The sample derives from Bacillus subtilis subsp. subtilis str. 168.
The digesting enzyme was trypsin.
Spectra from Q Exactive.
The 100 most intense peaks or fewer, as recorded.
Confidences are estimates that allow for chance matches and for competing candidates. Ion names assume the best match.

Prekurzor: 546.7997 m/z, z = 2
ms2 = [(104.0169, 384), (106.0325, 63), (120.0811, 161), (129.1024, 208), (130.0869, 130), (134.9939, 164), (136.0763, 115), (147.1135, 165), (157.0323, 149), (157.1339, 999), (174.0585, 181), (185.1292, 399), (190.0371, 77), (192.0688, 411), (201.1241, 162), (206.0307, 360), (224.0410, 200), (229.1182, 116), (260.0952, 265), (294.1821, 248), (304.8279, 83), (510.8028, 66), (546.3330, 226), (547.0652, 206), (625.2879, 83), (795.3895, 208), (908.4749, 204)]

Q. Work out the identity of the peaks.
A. 147.1135 y1 +K, 294.1821 y2 +F, 625.2879 y5 +SED, 795.3895 y7 +GL, 908.4749 y8 +L, 185.1292 b2 +AI, 129.1024 y1-H2O, 130.0869 y1-NH3, 157.1339 a2, 201.1241 int. LS, 120.0811 F immonium

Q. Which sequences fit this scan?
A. AILGLSEDFK [very high, 99%]

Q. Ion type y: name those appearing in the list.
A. y1, y2, y5, y7 and y8.

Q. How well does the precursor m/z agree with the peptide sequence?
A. The calculated m/z is 546.8004, so the error is -1.3 ppm.

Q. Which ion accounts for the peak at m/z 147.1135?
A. The ion at m/z 147.1135 is y1, corresponding to the last residue (K), charge 1+.

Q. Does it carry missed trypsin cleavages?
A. No missed sites.